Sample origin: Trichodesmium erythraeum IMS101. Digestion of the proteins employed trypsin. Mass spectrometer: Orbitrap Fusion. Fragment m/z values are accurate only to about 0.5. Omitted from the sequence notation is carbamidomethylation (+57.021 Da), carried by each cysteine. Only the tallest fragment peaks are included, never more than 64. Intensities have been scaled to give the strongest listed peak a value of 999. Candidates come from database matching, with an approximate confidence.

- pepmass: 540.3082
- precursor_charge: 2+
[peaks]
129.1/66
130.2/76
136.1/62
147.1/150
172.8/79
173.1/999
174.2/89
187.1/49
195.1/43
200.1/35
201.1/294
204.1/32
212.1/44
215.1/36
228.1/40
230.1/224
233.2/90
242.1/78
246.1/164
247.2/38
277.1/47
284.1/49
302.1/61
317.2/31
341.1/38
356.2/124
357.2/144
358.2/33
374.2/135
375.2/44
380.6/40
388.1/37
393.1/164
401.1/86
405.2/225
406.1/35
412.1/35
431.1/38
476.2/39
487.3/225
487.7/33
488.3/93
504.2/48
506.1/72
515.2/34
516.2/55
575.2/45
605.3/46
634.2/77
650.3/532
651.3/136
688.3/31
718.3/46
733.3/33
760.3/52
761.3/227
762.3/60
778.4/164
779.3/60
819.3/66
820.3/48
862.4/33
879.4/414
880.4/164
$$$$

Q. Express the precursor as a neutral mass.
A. With 1.00728 as the proton mass, (m/z − 1.00728) × 2 = 1078.602 Da.

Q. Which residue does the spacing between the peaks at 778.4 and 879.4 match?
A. The gap is 101.0, which matches threonine (T), residue mass 101.0.

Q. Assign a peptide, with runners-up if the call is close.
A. SLTQYLQVK (very strong, 99%)

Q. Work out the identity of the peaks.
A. 173.1: a2 | 650.3: y5 | 879.4: y7 | 201.1: b2 | 761.3: y6-NH3 | 487.3: y4 | 246.1: y2 | 880.4: y7 isotope | 778.4: y6 | 147.1: y1 | 357.2: y3-NH3 | 651.3: y5 isotope | 374.2: y3 | 356.2: y3-H2O | 129.1: y1-H2O | 136.1: imm(Y) | 302.1: b3 | 779.3: y6 isotope | 762.3: y6-NH3 isotope | 284.1: b3-H2O | 575.2: b5-H2O | 375.2: y3 isotope | 228.1: y2-H2O | 412.1: b4-H2O | 862.4: y7-NH3 | 358.2: y3-NH3 isotope | 688.3: b6-H2O

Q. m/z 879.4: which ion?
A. m/z 879.4 represents y7, namely the last 7 residues (TQYLQVK), charge 1+.

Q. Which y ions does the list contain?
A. y1, y2, y3, y4, y5, y6 and y7.

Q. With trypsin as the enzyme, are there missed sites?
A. None.